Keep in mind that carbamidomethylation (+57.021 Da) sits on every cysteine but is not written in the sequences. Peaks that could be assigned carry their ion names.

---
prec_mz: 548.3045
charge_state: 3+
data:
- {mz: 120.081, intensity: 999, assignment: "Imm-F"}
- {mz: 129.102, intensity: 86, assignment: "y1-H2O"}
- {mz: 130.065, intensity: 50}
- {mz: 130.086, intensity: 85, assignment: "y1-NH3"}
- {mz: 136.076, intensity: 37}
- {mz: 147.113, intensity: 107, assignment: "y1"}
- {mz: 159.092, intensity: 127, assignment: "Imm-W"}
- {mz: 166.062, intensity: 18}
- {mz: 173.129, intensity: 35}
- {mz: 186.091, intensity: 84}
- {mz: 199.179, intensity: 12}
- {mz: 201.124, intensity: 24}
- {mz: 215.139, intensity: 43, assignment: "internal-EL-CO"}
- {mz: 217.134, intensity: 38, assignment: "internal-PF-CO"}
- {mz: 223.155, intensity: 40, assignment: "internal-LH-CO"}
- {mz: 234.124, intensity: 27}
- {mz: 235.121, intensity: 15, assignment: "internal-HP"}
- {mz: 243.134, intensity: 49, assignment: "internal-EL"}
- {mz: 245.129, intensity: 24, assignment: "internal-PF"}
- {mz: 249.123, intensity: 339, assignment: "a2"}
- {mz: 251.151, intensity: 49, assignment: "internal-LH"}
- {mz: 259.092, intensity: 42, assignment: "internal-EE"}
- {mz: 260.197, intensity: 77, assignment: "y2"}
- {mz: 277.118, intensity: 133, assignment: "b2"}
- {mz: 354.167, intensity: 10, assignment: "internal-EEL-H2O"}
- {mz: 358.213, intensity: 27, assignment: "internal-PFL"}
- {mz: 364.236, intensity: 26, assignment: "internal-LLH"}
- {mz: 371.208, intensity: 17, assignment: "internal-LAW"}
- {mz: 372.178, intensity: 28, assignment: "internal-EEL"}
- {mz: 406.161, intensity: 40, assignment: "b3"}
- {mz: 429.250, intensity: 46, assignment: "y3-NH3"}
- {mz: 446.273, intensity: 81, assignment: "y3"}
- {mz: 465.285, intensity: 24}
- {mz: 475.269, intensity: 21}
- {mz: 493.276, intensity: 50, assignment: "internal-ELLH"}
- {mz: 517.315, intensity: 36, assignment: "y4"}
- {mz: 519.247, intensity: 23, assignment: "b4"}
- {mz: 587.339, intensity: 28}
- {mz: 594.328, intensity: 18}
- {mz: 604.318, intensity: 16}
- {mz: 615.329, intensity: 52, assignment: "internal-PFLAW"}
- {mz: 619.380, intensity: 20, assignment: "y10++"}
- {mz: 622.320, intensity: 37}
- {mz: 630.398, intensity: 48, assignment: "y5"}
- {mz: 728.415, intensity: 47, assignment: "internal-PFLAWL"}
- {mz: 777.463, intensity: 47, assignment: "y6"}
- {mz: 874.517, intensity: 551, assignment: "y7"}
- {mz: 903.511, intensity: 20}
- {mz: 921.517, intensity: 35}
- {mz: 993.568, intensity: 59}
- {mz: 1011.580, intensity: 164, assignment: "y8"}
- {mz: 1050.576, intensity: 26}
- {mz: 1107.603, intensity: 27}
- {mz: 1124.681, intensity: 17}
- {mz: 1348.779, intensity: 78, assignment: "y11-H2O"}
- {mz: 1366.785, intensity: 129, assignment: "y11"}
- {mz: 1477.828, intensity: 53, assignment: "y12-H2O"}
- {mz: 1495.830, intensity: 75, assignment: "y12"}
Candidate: FEELLHPFLAWLK
How sure: confident, 99%
Not ruled out: n/a
Error: -0.1 ppm; Bond coverage: 12 of 12; Neutral mass: 1641.892 Da; Residues the ladder does not order: none

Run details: Species: Nematostella vectensis. Peptides were generated by digestion with trypsin. Analysis was carried out on Q Exactive. Note that fragments of known charge are reported as if singly charged.